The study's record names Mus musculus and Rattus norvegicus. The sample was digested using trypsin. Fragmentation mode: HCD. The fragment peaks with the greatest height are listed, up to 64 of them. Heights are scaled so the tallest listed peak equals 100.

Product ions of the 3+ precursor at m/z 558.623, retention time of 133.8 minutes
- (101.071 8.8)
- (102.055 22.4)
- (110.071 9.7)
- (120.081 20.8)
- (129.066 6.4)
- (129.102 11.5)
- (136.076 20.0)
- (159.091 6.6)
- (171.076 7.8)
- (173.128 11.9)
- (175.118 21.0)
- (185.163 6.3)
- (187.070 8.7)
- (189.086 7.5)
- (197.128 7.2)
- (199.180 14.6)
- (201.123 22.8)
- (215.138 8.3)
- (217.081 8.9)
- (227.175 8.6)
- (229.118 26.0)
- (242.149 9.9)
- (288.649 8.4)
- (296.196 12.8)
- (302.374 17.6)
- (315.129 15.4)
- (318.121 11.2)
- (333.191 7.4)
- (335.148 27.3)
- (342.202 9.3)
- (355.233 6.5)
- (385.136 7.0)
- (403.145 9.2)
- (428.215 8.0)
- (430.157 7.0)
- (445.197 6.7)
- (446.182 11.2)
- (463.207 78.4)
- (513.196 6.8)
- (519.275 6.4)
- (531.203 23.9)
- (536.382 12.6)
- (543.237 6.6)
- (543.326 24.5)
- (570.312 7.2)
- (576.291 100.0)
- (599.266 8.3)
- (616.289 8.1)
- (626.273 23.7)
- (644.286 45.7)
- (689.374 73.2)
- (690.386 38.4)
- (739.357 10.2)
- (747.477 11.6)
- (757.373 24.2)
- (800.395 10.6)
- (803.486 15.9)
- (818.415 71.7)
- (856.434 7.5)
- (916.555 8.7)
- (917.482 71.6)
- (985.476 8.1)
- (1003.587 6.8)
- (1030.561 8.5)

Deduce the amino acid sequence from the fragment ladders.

At charge 3+, a precursor m/z of 558.623 gives a neutral mass of 1672.847 Da.

Take water plus a proton (19.018) as the start and read the y series from the C-terminus:
y1 175.118: +156.100 = R
y2 335.148: +160.030 = C(+57.02)
y3 463.207: +128.059 = Q
y4 576.291: +113.084 = L/I
y5 689.374: +113.083 = L/I
y6 818.415: +129.041 = E
y7 917.482: +99.067 = V
y8 1030.561: +113.079 = L/I
The whole peptide (MH+) lies 643.29 above the last y ion, matching residues not identified by this step

b ions, from the N-terminus, starting at a proton (1.007):
b2 217.081: +216.074 = a gap that fits D + T, or E + S (order open)
b ion 403.145: +186.064 = a gap that fits W, or A + D, or E + G (order open)
b ion 531.203: +128.058 = Q
b ion 644.286: +113.083 = L/I
b ion 757.373: +113.087 = L/I
b ion 856.434: +99.061 = V
b ion 985.476: +129.042 = E

Sequence with mass gaps: <gap 216.074><gap 186.064>QLLVELLQC[+57.0215]R. I and L are not distinguished.

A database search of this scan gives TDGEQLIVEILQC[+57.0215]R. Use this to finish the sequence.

216.074: TD, 216.075 by calculation
186.064: GE, 186.064 by calculation
The whole peptide comes to 1672.845 Da, against 1672.847 measured.

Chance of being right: 0.99
Peak identities: immonium Q 101.07, immonium E 102.06, y(1) 175.12, int(GE) 187.07, a(2) 189.09, int(LI-CO) 199.18, int(VE-CO) 201.12, b(2) 217.08, int(LI) 227.18, int(VE) 229.12, int(QL) 242.15, y(4)++ 288.65, int(GEQ) 315.13, y(2)-NH3 318.12, y(2) 335.15, int(IVE) 342.20, int(QLI) 355.23, b(4)-H2O 385.14, b(4) 403.15, int(GEQL) 428.22, int(DGEQ) 430.16, y(3)-H2O 445.20, y(3)-NH3 446.18, y(3) 463.21, b(5)-H2O 513.20, b(5) 531.20, y(4) 576.29, a(6) 616.29, b(6)-H2O 626.27, b(6) 644.29, y(5) 689.37, y(5) M+1 690.39, b(7)-H2O 739.36, b(7) 757.37, y(6) 818.42, b(8) 856.43, y(7) 917.48, b(9) 985.48, y(8) 1030.56